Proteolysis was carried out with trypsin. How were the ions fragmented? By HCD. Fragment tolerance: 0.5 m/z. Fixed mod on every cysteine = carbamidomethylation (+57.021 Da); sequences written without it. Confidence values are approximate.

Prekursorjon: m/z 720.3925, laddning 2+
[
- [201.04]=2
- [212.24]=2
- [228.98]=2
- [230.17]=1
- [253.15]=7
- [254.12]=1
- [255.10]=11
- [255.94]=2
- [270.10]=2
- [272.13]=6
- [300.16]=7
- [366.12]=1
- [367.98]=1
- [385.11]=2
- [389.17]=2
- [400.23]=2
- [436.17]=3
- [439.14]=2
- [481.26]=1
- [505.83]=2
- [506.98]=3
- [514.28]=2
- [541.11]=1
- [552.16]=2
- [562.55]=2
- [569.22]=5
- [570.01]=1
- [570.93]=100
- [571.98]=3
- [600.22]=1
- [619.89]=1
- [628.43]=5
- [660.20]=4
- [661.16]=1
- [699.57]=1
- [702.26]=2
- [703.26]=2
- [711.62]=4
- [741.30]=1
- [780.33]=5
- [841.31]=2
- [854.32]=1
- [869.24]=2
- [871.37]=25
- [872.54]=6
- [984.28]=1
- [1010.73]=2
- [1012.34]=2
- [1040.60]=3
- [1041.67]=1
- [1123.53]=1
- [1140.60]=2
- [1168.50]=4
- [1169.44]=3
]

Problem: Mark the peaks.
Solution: [(400.23, "y3"), (660.20, "y5"), (871.37, "y7"), (436.17, "y7++"), (570.93, "y9++"), (628.43, "y10++"), (300.16, "b3"), (569.22, "b5"), (780.33, "b7"), (439.14, "b8++"), (1040.60, "b9"), (1168.50, "b10"), (255.10, "y2-NH3"), (552.16, "b5-NH3"), (385.11, "a4"), (661.16, "y5 isotope"), (872.54, "y7 isotope"), (1041.67, "b9 isotope"), (1169.44, "b10 isotope")]

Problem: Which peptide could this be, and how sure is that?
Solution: IADLRPNPYQPR
Confidence: secure, 99%

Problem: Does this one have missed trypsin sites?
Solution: None.

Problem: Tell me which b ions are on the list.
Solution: b3, b5, b7, b8, b9 and b10.

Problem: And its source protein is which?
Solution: Stage 0 sporulation protein J (spo0J, P26497), residues 28 to 39.